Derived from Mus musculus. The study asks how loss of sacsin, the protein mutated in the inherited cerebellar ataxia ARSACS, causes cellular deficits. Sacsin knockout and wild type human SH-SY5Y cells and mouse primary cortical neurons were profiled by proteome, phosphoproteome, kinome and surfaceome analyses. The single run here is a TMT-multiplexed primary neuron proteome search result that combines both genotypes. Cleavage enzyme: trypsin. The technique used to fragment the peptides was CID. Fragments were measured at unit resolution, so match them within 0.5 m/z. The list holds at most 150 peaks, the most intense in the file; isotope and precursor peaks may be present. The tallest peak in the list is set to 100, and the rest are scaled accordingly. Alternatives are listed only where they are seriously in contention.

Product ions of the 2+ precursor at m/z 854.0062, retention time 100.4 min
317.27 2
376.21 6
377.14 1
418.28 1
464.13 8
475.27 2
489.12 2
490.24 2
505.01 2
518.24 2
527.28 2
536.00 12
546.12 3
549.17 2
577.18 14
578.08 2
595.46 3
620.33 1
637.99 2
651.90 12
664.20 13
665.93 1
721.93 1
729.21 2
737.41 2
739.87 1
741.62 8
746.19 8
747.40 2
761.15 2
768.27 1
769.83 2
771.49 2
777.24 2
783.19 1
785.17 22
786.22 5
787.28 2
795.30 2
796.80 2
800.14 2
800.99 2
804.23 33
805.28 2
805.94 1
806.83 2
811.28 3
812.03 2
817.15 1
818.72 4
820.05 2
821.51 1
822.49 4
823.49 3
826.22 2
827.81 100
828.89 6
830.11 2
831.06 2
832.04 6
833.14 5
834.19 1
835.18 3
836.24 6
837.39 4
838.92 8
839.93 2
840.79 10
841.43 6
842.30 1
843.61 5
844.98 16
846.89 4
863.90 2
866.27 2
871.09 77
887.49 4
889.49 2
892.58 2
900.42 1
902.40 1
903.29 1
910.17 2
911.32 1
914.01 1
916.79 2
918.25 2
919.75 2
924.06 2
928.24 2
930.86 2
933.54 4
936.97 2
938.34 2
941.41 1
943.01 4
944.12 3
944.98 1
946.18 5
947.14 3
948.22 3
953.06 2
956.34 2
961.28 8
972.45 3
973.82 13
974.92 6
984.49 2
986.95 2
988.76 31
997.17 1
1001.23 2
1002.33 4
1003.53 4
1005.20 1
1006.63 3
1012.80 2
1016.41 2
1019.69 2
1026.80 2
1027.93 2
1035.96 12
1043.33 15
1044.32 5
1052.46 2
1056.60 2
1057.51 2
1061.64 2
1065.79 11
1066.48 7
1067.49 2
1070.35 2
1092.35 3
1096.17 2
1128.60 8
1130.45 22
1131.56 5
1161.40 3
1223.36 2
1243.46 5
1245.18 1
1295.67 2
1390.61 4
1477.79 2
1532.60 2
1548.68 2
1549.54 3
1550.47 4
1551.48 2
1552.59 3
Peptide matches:
  (tmt)-SFISPSIPITFLR	0.99
PTMs: a TMT 6/10/11-plex tag on the N-terminus
Error: +0.5 ppm
Matched intensity: 19%
Bond coverage: 6 of 12
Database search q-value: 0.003
From protein: Importin subunit alpha-3 (Kpna4, O35343)
Organism: Mus musculus
Termini: one end was not made by the enzyme
Residues whose order the peaks leave open: P5-I7, P8-I9, T10-R13
Ions assigned:
- y4, 536.00
- y6, 746.19
- y9, 1043.33
- y10, 1130.45
- y11, 1243.46
- y12, 1390.61
- b2, 464.13
- b3, 577.18
- b4, 664.20
- b7, 961.28
- y6-NH3, 729.21
- y7-H2O, 841.43
- a3, 549.17
- precursor-H2O²⁺, 844.98
- b3 13C, 578.08
- y9 13C, 1044.32
- y10 13C, 1131.56